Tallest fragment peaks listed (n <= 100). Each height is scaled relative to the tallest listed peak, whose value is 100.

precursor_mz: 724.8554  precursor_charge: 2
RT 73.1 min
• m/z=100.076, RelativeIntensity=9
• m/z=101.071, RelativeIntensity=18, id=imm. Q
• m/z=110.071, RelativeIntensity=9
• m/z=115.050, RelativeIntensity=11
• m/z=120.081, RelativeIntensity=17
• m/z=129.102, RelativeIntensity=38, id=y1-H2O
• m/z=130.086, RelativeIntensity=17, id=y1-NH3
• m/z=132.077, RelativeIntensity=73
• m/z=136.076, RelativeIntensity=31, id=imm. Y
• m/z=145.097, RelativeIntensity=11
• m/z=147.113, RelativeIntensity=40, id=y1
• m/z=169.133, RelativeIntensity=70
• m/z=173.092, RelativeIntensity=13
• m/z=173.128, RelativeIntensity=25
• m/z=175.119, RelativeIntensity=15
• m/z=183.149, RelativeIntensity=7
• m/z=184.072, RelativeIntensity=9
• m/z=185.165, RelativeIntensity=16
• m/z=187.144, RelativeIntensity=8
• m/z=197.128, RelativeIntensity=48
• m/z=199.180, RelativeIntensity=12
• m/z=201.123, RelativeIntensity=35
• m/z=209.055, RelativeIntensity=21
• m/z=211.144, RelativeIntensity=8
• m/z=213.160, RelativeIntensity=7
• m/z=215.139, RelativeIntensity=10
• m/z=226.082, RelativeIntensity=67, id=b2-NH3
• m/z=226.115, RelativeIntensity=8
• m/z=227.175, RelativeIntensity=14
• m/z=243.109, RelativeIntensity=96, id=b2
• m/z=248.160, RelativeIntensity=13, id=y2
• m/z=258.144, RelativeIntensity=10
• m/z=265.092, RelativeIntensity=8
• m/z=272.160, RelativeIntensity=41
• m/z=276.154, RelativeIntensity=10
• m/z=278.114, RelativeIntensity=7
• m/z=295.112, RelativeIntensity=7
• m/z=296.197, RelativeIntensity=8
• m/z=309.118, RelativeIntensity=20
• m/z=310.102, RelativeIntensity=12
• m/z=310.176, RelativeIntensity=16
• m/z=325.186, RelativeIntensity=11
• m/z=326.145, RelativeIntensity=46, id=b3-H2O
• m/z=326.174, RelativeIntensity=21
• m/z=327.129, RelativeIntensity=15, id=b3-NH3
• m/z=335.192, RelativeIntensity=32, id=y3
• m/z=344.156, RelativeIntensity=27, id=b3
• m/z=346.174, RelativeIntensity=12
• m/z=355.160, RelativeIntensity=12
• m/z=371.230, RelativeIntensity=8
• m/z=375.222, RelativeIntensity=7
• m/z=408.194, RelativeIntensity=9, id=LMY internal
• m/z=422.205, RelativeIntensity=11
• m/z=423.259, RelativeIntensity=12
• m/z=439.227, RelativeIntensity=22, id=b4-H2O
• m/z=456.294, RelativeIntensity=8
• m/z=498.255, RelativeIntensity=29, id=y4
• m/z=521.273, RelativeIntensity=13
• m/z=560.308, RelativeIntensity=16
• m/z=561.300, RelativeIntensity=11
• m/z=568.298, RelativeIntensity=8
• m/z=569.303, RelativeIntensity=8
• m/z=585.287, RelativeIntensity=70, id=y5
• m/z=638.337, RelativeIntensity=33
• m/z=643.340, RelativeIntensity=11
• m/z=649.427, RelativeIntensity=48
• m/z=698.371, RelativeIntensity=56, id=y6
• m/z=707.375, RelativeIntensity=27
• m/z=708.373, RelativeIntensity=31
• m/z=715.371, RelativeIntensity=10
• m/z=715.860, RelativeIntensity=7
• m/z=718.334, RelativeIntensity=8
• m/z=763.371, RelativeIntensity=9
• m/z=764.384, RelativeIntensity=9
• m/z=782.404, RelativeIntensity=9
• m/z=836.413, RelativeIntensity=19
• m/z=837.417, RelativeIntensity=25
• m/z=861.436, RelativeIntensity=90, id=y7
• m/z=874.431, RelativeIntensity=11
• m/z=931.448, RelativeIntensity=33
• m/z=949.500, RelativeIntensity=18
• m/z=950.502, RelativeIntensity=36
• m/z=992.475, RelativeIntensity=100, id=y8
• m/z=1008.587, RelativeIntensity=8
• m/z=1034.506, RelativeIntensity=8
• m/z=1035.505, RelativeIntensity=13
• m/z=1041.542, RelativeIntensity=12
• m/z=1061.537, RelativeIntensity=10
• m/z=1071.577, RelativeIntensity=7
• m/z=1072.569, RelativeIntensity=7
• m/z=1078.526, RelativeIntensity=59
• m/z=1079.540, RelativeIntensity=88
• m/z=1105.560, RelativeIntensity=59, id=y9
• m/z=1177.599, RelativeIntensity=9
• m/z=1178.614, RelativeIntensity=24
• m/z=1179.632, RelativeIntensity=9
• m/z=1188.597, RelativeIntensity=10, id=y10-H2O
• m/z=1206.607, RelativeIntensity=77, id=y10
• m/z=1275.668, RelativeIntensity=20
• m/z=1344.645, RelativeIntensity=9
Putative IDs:
1) NQTLMYLSYSTK, probability 0.99
Calculated monoisotopic mass: 1447.7017 Da
Explained intensity: 41%
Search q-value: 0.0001
Protein match: CreA protein (VC_A0800, Q9KLE6)
Residues: 119-130
Protein's organism: Vibrio cholerae
Neutral mass: 1447.696 Da
Residues whose order the peaks leave open: N1-Q2

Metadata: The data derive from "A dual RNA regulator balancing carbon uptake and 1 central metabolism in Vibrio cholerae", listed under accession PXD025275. Sample source (organism): Vibrio cholerae O1 biovar El Tor str. N16961. Conditions of this sample: material: cell lysate immunoprecipitate; genotype: wild type with empty vector control; treatment: anti-FLAG pull-down; medium: LB; time: mid-log phase. The proteins underwent trypsin digestion. Spectra were acquired by HCD fragmentation; the instrument was Q Exactive Plus.